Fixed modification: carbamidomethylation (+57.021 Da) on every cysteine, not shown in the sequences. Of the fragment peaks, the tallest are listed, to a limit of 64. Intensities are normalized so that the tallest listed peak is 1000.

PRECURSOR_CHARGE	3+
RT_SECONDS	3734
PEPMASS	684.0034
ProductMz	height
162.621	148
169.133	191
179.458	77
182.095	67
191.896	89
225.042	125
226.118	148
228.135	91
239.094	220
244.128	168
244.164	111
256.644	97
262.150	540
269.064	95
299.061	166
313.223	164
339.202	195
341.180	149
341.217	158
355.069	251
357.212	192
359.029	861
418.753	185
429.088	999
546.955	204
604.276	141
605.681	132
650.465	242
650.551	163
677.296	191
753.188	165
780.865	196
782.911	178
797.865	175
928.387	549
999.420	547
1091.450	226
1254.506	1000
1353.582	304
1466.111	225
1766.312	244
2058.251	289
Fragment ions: {"262.15": "y2 +SR", "928.39": "y8", "1091.45": "y9 +Y", "1254.51": "y10 +Y", "1353.58": "y11 +V", "677.30": "y11++", "797.87": "y14++ +GAI", "244.13": "b2 +DK", "357.21": "b3 +L", "226.12": "b2-H2O", "339.20": "b3-H2O", "228.14": "int. VGA", "341.22": "int. LVGA"}
Match: DKLVGAIVYYDGQHNDSR (probable)
Modified residues: none; Molecular formula: C89H136N26O30; Calculated monoisotopic mass: 2048.9916 Da; Precursor mass error: -1.6 ppm; Share of listed intensity explained: 37%; Bond coverage: 8 of 17; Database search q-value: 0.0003; Source protein: Glycerol-3-phosphate dehydrogenase, mitochondrial (LOC113093183, A0A6P6P186); Protein positions: 212-229; Observed mass: 2048.988 Da

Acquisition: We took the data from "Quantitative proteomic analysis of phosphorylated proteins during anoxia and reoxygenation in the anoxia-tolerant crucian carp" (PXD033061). The biological source of the sample is Carassius carassius. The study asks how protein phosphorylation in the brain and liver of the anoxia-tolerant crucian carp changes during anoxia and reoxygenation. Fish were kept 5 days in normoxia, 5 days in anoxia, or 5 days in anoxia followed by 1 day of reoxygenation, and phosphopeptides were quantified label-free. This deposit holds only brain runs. Experimental condition: material: brain; extract: phosphopeptides (TiO2 enrichment). Proteolysis was carried out with trypsin. The instrument was Q Exactive.